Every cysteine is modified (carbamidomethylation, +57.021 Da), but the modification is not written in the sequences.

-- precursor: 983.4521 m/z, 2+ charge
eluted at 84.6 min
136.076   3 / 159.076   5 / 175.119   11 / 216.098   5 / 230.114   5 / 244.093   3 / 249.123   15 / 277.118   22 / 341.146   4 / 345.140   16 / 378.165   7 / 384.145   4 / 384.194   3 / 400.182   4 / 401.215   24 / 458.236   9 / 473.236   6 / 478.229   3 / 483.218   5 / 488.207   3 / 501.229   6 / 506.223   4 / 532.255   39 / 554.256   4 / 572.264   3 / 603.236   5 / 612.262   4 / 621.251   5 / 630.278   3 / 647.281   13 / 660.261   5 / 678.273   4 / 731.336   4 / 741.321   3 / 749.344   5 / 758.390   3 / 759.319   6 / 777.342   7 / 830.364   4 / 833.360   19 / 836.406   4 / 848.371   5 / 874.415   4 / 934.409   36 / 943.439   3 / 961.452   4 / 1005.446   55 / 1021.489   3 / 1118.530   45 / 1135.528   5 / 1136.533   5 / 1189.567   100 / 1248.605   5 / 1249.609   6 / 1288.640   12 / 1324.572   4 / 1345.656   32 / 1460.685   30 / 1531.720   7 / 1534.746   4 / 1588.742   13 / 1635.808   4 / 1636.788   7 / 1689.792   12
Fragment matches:
  175.119 y(1) +R
  401.215 y(3) +PE
  532.255 y(4) +M
  647.281 y(5) +D
  833.360 y(6) +W
  934.409 y(7) +T
  1005.446 y(8) +A
  1118.530 y(9) +L
  1189.567 y(10) +A
  1288.640 y(11) +V
  1345.656 y(12) +G
  1460.685 y(13) +D
  1531.720 y(14) +A
  1588.742 y(15) +G
  1689.792 y(16) +T
  277.118 b(2) +FE
  378.165 b(3) +T
  506.223 b(5) +GA
  621.251 b(6) +D
  678.273 b(7) +G
  777.342 b(8) +V
  848.371 b(9) +A
  603.236 b(6)-H2O
  660.261 b(7)-H2O
  830.364 b(9)-H2O
  249.123 a(2)
  478.229 a(5)
  749.344 a(8)
  159.076 int. TG
  230.114 int. TGA
  244.093 int. GAD
  345.140 int. TGAD
Potential peptides:
* FETGADGVALATWDMPER	0.99
Chemical formula: C86H128N22O29S | Monoisotopic mass: 1964.8938 Da | Explained intensity: 80% | Bonds covered: 15 of 17 | Order not shown by the fragments: F1-E2, P16-E17

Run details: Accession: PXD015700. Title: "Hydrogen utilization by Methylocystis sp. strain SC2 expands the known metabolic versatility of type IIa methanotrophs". Species of origin: Methylocystis hydrogenophila. Recorded for this sample: strain: SC2; material: cells. Digest: trypsin. Data acquired on Q Exactive.